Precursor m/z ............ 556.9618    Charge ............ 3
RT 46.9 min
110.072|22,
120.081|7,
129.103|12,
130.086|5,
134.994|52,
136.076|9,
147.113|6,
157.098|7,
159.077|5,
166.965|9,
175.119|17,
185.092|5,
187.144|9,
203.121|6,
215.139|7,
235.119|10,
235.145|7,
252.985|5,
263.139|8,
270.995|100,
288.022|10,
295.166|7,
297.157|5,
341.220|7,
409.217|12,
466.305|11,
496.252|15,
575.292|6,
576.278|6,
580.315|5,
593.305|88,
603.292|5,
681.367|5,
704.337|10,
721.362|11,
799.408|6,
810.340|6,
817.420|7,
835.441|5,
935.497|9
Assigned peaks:
m/z 175.119: y1+
m/z 409.217: y3+
m/z 496.252: y4+
m/z 593.305: y5+
m/z 297.157: y5++
m/z 721.362: y6+
m/z 935.497: y8+
m/z 185.092: b2+
m/z 835.441: b8+
m/z 575.292: y5-H2O+
m/z 576.278: y5-NH3+
m/z 704.337: y6-NH3+
m/z 603.292: b6-H2O+
m/z 817.420: b8-H2O+
m/z 157.098: a2+
m/z 187.144: int. TI-CO
m/z 215.139: int. TI
m/z 235.119: int. PH
m/z 110.072: immonium H
m/z 120.081: immonium F
ID: PSTPHTITLQPSSFR [0.99]
PTMs: none
Error: +0.3 ppm
Share of listed intensity explained: 48%
Bond coverage: 8 of 14
Taxon: Homo sapiens
Neutral mass: 1667.864 Da

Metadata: Organism(s): Homo sapiens. The digestion used trypsin. Ions fragmented via HCD.